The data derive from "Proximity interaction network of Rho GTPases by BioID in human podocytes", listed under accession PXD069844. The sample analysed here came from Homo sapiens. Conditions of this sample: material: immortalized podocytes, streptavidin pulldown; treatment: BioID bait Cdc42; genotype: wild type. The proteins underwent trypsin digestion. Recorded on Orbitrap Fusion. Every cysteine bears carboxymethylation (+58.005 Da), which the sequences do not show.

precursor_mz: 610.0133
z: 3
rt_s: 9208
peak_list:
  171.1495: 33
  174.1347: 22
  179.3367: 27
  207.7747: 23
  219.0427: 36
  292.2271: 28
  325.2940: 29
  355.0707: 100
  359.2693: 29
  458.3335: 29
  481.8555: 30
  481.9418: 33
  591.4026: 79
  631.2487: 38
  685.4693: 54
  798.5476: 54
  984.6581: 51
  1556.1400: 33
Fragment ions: 219.0427 b2 | 359.2693 y3 | 458.3335 y4 | 685.4693 y6 | 798.5476 y7 | 984.6581 y9
Putative IDs:
#1 GCIVDANLSVLNLVIVK	90%
Elemental formula: C81H142N20O25S
Mass error: +0.3 ppm
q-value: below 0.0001
Source protein: Small ribosomal subunit protein eS6 (RPS6, P62753)
Location: 99-115